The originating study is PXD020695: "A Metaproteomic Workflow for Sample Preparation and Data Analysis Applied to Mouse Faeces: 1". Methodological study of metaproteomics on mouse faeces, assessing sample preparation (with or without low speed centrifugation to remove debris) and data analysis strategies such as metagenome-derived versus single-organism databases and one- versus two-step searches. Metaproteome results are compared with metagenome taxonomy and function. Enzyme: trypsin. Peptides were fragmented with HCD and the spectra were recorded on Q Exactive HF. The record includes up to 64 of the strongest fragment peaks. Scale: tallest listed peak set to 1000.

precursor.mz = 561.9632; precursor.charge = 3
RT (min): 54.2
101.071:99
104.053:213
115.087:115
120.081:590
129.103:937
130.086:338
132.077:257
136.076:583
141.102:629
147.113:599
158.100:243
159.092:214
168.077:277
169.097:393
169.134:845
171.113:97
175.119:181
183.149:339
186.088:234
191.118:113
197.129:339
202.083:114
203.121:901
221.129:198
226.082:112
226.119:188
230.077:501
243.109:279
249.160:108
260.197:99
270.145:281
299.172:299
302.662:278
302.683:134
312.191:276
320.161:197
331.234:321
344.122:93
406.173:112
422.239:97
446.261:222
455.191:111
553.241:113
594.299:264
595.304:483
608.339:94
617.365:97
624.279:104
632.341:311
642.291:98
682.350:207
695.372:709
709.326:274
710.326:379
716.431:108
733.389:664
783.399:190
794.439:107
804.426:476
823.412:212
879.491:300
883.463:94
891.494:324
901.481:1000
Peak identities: 147.11 = y1 +K; 260.20 = y2 +L; 331.23 = y3 +A; 446.26 = y4 +D; 632.34 = y5 +W; 733.39 = y6 +T; 804.43 = y7 +A; 901.48 = y8 +P; 230.08 = b2 +ND; 344.12 = b3 +N; 682.35 = b6 +KPI; 783.40 = b7 +T; 129.10 = y1-H2O; 130.09 = y1-NH3; 883.46 = y8-H2O; 455.19 = b4-NH3; 202.08 = a2; 270.15 = TPA internal; 312.19 = PIT internal; 642.29 = PATWDA internal; 159.09 = W immonium
Candidate: NDNKPITPATWDALK (very high)
Modified residues: none; Chemical formula: C75H118N20O24; Monoisotopic mass: 1682.8628 Da; Precursor mass error: +3.0 ppm; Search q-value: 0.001; Precursor neutral mass: 1682.868 Da; Residues the ladder does not order: N1-D2, K4-I6